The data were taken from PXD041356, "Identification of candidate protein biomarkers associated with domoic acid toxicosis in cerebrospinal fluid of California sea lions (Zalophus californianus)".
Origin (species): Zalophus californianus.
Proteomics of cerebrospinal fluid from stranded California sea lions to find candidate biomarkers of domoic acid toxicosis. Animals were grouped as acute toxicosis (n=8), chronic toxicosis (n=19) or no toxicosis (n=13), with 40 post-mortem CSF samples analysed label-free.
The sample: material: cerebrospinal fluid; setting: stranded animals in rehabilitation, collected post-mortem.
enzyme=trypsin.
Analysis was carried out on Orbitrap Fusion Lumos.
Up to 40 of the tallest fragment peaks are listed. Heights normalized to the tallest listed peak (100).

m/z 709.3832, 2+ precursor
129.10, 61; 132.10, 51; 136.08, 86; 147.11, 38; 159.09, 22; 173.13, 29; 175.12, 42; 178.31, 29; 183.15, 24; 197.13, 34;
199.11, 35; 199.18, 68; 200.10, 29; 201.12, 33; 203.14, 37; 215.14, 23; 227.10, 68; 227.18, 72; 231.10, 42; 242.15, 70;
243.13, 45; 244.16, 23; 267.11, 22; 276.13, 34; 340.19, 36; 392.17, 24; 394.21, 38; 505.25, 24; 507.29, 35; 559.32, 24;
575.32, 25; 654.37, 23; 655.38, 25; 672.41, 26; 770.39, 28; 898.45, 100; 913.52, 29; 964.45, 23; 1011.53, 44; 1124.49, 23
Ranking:
#1 YPMIPPAQLFQL (99%)
Mods: none
Theoretical neutral mass: 1416.7475 Da
Precursor error: +3.0 ppm
Bond coverage: 6 of 11
Organism: Zalophus californianus
Observed mass: 1416.752 Da
Peptide ends: one end was not made by the enzyme
Annotated peaks: 132.10 [y(1)+] | 136.08 [Y immonium] | 242.15 [y(2)-H2O+] | 243.13 [y(2)-NH3+] | 392.17 [b(3)+] | 394.21 [internal PPAQ] | 505.25 [b(4)+] | 507.29 [internal PPAQL] | 654.37 [internal PPAQLF] | 770.39 [b(7)+] | 898.45 [b(8)+] | 913.52 [y(8)+] | 1011.53 [b(9)+]